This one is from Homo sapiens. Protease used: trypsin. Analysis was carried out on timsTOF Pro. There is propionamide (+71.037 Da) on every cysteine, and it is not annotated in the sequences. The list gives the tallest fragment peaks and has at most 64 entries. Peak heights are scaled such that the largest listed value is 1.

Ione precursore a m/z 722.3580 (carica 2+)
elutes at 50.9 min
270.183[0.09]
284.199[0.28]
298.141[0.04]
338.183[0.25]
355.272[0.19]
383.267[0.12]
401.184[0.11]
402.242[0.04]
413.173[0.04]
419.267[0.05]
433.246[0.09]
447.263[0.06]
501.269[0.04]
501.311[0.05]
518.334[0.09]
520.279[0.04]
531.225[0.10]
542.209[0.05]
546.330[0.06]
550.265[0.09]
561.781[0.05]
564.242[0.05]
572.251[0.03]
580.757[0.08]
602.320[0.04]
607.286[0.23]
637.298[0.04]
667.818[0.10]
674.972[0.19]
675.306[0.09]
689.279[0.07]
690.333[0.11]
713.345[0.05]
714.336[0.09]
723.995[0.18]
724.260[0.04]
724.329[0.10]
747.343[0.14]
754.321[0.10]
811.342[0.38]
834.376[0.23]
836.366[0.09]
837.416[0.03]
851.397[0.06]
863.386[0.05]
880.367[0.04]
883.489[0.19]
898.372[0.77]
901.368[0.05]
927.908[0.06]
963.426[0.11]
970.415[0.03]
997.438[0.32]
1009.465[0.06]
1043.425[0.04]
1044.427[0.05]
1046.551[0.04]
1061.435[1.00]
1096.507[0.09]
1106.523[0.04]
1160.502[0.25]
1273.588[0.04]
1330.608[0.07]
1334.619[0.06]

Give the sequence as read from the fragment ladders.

Neutral mass 1442.701 Da (precursor m/z 722.3580, 2+).

For the y series, read from the C-terminus and start from water plus a proton (19.018):
y2 338.183: +319.165 = a gap consistent with R + Y
y4 550.265: +212.082 = a gap consistent with D + P
y5 607.286: +57.021 = G
y6 754.321: +147.035 = M(+15.99)
y7 811.342: +57.021 = G
y8 898.372: +87.030 = S
y9 1061.435: +163.063 = Y
y10 1160.502: +99.067 = V
y11 1273.588: +113.086 = L/I
y12 1330.608: +57.020 = G
From the last y ion up to MH+: 113.10 = L/I

The b-ion series, read from the N-terminus, with a start of 1.007 (one proton):
b 284.199: +283.192 = a gap, not read here
b 383.267: +99.068 = V
b 546.330: +163.063 = Y
b 837.416: +291.086 = a gap, not read here
b 1106.523: +269.107 = a gap, not read here
What is left from the last b ion to MH+ less water: 319.18 = a gap consistent with R + Y

Partial sequence: LGLVYSGM[Oxidation]G(212.082 Da)(319.165 Da). L = Leu or Ile.

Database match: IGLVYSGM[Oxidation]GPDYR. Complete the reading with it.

Gap 212.082 -> PD (212.080)
Gap 319.165 -> YR (319.164)
Peptide mass: 1442.686 Da (calculated).

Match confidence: 0.99
Peak assignments:
1061.435 → y(9)
898.372 → y(8)
811.342 → y(7)
997.438 → y(9)-CH4SO
284.199 → b(3)
1160.502 → y(10)
338.183 → y(2)
607.286 → y(5)
834.376 → y(8)-CH4SO
355.272 → a(4)
747.343 → y(7)-CH4SO
383.267 → b(4)
531.225 → y(9)(2+)
754.321 → y(6)
550.265 → y(4)
1096.507 → y(10)-CH4SO
270.183 → internal-GLV
518.334 → a(5)
433.246 → internal-GLVY
580.757 → y(10)(2+)
1330.608 → y(12)
546.330 → b(5)
1044.427 → y(9)-NH3
713.345 → precursor-H2O(2+)
1106.523 → b(11)
880.367 → y(8)-H2O
1043.425 → y(9)-H2O
637.298 → y(11)(2+)
1273.588 → y(11)
837.416 → b(8)
572.251 → y(10)-NH3(2+)